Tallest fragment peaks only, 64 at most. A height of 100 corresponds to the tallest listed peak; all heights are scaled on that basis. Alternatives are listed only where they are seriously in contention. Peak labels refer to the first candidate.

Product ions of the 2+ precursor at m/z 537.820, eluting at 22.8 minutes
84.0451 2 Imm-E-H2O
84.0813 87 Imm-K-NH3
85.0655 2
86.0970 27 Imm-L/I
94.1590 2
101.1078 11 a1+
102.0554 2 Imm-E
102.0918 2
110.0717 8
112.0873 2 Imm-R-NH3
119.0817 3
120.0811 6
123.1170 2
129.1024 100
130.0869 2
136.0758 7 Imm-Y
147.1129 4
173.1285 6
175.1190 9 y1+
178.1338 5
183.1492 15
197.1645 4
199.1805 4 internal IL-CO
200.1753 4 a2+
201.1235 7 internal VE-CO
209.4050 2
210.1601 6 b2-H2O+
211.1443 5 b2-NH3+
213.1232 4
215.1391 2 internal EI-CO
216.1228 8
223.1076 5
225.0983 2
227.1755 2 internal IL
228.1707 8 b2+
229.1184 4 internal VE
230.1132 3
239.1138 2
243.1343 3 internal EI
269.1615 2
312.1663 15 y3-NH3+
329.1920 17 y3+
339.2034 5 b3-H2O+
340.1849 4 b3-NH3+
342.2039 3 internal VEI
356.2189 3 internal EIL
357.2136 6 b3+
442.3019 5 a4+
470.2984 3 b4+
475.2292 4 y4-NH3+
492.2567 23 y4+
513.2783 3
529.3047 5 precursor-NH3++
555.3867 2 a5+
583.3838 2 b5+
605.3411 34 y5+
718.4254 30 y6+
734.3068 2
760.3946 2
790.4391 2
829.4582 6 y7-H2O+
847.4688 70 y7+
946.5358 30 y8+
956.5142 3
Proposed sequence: KVEILYPGR, firm
Chemical formula: C50H83N13O13 | Monoisotopic mass: 1073.6233 Da | Backbone bonds with an ion: 7 of 8

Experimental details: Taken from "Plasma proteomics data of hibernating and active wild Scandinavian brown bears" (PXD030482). Sample from Ursus arctos arctos. Sample details: material: blood plasma (EDTA); extract: 50K MWCO filter permeate. The peptides result from digestion with trypsin. Acquisition details: instrument Q Exactive HF, fragmentation HCD.